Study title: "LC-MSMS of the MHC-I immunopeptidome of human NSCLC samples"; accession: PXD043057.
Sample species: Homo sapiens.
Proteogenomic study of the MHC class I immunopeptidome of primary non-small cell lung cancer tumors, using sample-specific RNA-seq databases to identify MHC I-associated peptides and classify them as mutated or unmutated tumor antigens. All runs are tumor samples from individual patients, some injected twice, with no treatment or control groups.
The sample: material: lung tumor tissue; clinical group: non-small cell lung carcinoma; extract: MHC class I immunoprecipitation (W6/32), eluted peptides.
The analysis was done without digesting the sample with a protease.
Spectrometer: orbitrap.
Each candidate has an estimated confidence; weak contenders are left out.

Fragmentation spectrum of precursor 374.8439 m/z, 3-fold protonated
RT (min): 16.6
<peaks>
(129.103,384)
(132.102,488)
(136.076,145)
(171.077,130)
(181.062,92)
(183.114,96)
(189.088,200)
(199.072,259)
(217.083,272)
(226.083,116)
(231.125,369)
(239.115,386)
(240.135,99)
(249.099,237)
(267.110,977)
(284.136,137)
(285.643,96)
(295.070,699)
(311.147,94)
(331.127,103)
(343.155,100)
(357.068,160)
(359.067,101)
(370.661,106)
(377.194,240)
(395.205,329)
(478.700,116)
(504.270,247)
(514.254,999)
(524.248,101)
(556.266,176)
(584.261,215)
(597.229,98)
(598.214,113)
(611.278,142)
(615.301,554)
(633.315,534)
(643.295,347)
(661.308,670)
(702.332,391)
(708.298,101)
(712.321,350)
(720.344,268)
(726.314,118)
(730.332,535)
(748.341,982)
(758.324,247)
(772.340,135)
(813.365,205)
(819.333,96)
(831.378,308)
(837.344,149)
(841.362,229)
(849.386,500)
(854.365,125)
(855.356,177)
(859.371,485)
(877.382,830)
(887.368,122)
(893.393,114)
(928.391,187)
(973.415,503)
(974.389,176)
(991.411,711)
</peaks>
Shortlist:
1. HEKHESENL	firm, 99%
Modified residues: none; Formula: C46H71N15O18; Calculated monoisotopic mass: 1121.5102 Da; Matched intensity: 55%; Backbone bonds with an ion: 6 of 8; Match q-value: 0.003; Protein: Collagen alpha-2(VI) chain (COL6A2, P12110); Organism: Homo sapiens; Neutral mass: 1121.510 Da
Matched peaks:
<peaks>
(129.103,384) ?
(132.102,488) y1
(136.076,145) ?
(171.077,130) ?
(181.062,92) ?
(183.114,96) ?
(189.088,200) ES-CO internal
(199.072,259) ES-H2O internal
(217.083,272) ES internal
(226.083,116) ?
(231.125,369) ?
(239.115,386) a2
(240.135,99) ?
(249.099,237) b2-H2O
(267.110,977) b2
(284.136,137) ?
(285.643,96) ?
(295.070,699) ?
(311.147,94) ?
(331.127,103) SEN internal
(343.155,100) ?
(357.068,160) ?
(359.067,101) ?
(370.661,106) ?
(377.194,240) b3-H2O
(395.205,329) b3
(478.700,116) ?
(504.270,247) ?
(514.254,999) b4-H2O
(524.248,101) EKHE internal
(556.266,176) ?
(584.261,215) ?
(597.229,98) ?
(598.214,113) ?
(611.278,142) ?
(615.301,554) ?
(633.315,534) a5
(643.295,347) b5-H2O
(661.308,670) b5
(702.332,391) ?
(708.298,101) ?
(712.321,350) ?
(720.344,268) a6
(726.314,118) ?
(730.332,535) b6-H2O
(748.341,982) b6
(758.324,247) ?
(772.340,135) ?
(813.365,205) ?
(819.333,96) ?
(831.378,308) ?
(837.344,149) ?
(841.362,229) ?
(849.386,500) a7
(854.365,125) ?
(855.356,177) ?
(859.371,485) b7-H2O
(877.382,830) b7
(887.368,122) ?
(893.393,114) ?
(928.391,187) ?
(973.415,503) b8-H2O
(974.389,176) ?
(991.411,711) ?
</peaks>